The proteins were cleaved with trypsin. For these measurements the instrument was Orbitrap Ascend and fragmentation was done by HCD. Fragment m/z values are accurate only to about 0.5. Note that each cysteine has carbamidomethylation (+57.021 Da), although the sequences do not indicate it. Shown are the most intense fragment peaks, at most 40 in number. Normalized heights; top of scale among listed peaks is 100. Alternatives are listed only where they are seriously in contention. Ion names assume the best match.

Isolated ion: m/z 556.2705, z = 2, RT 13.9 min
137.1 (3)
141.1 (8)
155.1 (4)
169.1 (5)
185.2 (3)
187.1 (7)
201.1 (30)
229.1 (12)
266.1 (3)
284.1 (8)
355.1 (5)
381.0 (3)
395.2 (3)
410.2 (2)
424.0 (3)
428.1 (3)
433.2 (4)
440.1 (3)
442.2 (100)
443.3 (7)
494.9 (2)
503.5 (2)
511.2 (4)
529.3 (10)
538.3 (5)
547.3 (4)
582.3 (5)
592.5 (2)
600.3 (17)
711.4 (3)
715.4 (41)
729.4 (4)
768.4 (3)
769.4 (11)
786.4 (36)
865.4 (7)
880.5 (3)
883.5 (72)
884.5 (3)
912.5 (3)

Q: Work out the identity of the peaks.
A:
* 155.1 = y1+
* 284.1 = y2+
* 442.2 = y4+
* 529.3 = y5+
* 600.3 = y6+
* 715.4 = y7+
* 786.4 = y8+
* 883.5 = y9+
* 229.1 = b2+
* 137.1 = y1-H2O+
* 266.1 = y2-H2O+
* 511.2 = y5-H2O+
* 582.3 = y6-H2O+
* 768.4 = y8-H2O+
* 769.4 = y8-NH3+
* 865.4 = y9-H2O+
* 201.1 = a2+
* 547.3 = p-H2O++
* 443.3 = y4+ iso1
* 884.5 = y9+ iso1

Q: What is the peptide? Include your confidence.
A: VEPADASGTEK(+8.01), probability 99%

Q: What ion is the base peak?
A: Assignment for m/z 442.2: y4+, i.e. the last 4 residues (GTEK), charge 1+.

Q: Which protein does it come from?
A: 4-trimethylaminobutyraldehyde dehydrogenase (ALDH9A1, P49189), residues 20 to 30.

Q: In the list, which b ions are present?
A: b2.

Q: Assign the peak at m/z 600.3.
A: m/z 600.3 = y6+; the last 6 residues (ASGTEK), charge 1+.